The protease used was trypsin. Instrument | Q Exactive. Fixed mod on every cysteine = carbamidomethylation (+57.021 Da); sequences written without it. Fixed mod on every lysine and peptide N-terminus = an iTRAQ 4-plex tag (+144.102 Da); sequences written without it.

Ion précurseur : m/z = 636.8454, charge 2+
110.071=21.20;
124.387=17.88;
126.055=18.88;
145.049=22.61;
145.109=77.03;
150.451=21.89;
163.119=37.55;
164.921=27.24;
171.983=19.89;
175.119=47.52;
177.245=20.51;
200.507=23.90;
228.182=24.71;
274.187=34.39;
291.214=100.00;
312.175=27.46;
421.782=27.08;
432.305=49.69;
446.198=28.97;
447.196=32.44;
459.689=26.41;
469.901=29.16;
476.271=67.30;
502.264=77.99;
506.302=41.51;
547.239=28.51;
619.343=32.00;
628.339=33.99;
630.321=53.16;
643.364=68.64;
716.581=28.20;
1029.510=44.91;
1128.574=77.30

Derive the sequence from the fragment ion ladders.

Taking the precursor at m/z 636.8454 with its charge of 2+, we get a neutral mass of 1271.676 Da.

y series, reading in from the C-terminus, initial value water plus a proton (19.018):
y1 291.214: +272.196 = K(+144.10)
y3 506.302: +215.088 = a mass that would fit N + T, or Q + S
y4 643.364: +137.062 = H
y ion 1029.510: +386.146 = an open gap
Spacing between the final y ion and MH+: 243.17 = V with the terminal +144.10

With a proton (1.007) as the starting point, the b ladder from the N-terminus reads:
b ion 502.264: +501.257 = an open gap
b ion 630.321: +128.057 = Q

Between the cleavages of b 502.264 and y 1029.510, by the precursor mass: 258.08 = maybe E + E

Sequence with mass gaps: V<gap 258.08>QH<gap 215.088>K.

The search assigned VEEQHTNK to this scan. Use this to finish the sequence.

Gap 258.08 -> EE (258.085)
Gap 215.088 -> TN (215.091)
Its calculated mass is 1271.671 Da, and the precursor gives 1271.676.

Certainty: fairly high, 95%
Identified fragments: 110.07 Imm-H, 145.11 intact tag, 274.19 y1-NH3, 291.21 y1, 502.26 b3, 506.30 y3, 628.34 precursor-NH3++, 630.32 b4, 643.36 y4, 1029.51 y7